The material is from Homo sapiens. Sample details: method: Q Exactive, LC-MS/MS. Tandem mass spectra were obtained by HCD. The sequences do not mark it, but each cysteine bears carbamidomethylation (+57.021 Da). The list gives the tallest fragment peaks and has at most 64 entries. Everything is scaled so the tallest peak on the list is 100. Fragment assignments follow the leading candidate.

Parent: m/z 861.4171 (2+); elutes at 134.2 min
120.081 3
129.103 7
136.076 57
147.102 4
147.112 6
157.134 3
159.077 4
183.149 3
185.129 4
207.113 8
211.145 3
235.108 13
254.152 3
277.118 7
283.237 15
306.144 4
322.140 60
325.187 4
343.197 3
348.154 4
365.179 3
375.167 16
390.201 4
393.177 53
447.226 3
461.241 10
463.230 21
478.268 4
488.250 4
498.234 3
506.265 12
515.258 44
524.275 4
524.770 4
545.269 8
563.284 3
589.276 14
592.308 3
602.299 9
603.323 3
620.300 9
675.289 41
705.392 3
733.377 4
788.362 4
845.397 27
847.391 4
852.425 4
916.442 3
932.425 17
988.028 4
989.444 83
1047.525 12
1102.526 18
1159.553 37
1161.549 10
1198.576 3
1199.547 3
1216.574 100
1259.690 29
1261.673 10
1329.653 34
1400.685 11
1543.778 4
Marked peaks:
* 515.258 = y4
* 675.289 = y5
* 788.362 = y6
* 845.397 = y7
* 932.425 = y8
* 989.444 = y9
* 1102.526 = y10
* 1159.553 = y11
* 1216.574 = y12
* 1329.653 = y13
* 1400.685 = y14
* 159.077 = b2
* 322.140 = b3
* 393.177 = b4
* 506.265 = b5
* 563.284 = b6
* 620.300 = b7
* 733.377 = b8
* 498.234 = y4-NH3
* 1198.576 = y12-H2O
* 1199.547 = y12-NH3
* 375.167 = b4-H2O
* 488.250 = b5-H2O
* 545.269 = b6-H2O
* 602.299 = b7-H2O
* 916.442 = b11-H2O
* 365.179 = a4
* 478.268 = a5
* 592.308 = a7
* 705.392 = a8
* 852.425 = prec-H2O²⁺
* 157.134 = int. AL-CO
* 185.129 = int. AL
* 207.113 = int. AY-CO
* 235.108 = int. AY
* 306.144 = int. AYA
* 136.076 = Y immonium
ID: SAYALGGLGSGICPNRE
Probability correct: 0.99
Modifications: only the fixed ones | Molecular formula: C72H116N22O25S | Matched intensity: 78% | Protein: Carbamoyl-phosphate synthase [ammonia], mitochondrial (CPS1, P31327) | Position in protein: 588-604 | Neutral mass: 1720.820 Da | Stretches of unproven order: S1-A2, P14-E17